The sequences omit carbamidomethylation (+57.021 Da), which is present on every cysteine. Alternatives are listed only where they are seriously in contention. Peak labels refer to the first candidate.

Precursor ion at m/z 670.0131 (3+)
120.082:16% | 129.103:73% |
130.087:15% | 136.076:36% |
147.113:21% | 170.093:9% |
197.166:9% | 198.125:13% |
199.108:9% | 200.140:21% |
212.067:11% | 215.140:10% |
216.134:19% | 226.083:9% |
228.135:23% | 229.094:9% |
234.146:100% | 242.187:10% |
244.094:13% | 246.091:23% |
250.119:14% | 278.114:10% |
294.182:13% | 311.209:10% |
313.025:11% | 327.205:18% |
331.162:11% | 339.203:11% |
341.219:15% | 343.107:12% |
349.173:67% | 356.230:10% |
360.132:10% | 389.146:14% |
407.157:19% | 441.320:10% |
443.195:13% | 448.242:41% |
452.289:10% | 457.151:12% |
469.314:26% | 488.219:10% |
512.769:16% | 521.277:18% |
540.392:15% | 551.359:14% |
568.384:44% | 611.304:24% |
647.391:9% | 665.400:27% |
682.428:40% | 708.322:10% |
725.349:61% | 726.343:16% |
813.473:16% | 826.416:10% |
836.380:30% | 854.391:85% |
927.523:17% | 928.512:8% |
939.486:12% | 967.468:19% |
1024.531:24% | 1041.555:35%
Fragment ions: y1 +K at 147.113 | y2 +S at 234.146 | y3 +D at 349.173 | y4 +V at 448.242 | y5 +Y at 611.304 | y6 +N at 725.349 | y7 +E at 854.391 | y8 +I at 967.468 | b2 +KL at 242.187 | b3 +N at 356.230 | b4 +L at 469.314 | b5 +V at 568.384 | b6 +N at 682.428 | b7 +M at 813.473 | b9 +NN at 1041.555 | b9(2+) at 521.277 | y1-18 at 129.103 | y1-17 at 130.087 | y2-18 at 216.134 | y3-18 at 331.162 | y6-17 at 708.322 | y7-18 at 836.380 | b3-17 at 339.203 | b4-17 at 452.289 | b5-17 at 551.359 | b6-17 at 665.400 | b9-17 at 1024.531 | b9-17(2+) at 512.769 | a4 at 441.320 | a5 at 540.392 | internal-LN-28 at 200.140 | internal-EN-18 at 226.083 | internal-LN at 228.135 | internal-NN at 229.094 | internal-EN at 244.094 | internal-NM at 246.091 | internal-NY-28 at 250.119 | internal-NY at 278.114 | internal-NLV at 327.205 | internal-LNL at 341.219 | internal-NMN at 360.132 | internal-ENY-18 at 389.146 | internal-ENY at 407.157 | imm. Y at 136.076
Proposed peptide: KLNLVNMNNIENYVDSK, confident, 99%
Molecular formula: C86H142N24O29S | Protein: Fibroleukin (FGL2, Q14314) | Position in protein: 160-176 | Species: Homo sapiens | Order not fixed by the main ion series: K1-L2

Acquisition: Organism of origin: Homo sapiens. The spectra were recorded with HCD fragmentation.